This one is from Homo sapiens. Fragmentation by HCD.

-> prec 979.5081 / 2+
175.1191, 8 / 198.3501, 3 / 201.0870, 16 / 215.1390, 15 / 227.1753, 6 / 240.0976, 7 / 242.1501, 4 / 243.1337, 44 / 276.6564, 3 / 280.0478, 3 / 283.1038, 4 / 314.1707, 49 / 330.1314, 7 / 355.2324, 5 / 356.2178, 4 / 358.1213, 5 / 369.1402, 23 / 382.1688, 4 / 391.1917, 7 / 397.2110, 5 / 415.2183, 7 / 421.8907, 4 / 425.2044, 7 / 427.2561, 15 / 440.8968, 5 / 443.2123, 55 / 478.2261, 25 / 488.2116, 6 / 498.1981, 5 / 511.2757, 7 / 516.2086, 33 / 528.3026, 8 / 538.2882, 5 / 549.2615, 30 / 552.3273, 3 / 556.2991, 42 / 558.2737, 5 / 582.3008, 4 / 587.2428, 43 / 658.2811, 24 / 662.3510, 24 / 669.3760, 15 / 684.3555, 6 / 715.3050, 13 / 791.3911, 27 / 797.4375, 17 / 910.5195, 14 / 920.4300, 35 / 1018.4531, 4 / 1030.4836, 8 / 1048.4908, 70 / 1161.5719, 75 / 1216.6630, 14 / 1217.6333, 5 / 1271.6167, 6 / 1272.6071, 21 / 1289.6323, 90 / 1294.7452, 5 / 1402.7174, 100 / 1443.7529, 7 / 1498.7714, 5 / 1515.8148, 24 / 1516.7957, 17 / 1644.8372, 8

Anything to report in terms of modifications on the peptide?
No reportable modification.

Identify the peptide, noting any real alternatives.
#1 LEAEILQLQEELASSER [firm]

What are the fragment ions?
175.1191: y1, 201.0870: int. EA, 215.1390: a2, 227.1753: int. IL, 242.1501: int. LQ, 243.1337: b2, 314.1707: b3, 330.1314: int. EAE, 355.2324: int. ILQ, 356.2178: int. EIL, 391.1917: y3, 415.2183: a4, 425.2044: b4-H2O, 427.2561: int. AEIL, 443.2123: b4, 478.2261: y4, 528.3026: a5, 538.2882: b5-H2O, 549.2615: y5, 556.2991: b5, 662.3510: y6, 669.3760: b6, 791.3911: y7, 797.4375: b7, 910.5195: b8, 920.4300: y8, 1030.4836: y9-H2O, 1048.4908: y9, 1161.5719: y10, 1271.6167: y11-H2O, 1272.6071: y11-NH3, 1289.6323: y11, 1402.7174: y12, 1498.7714: y13-NH3, 1515.8148: y13, 1644.8372: y14

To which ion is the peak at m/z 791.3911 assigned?
The peak at m/z 791.3911 is y7: the last 7 residues (ELASSER), charge 1+.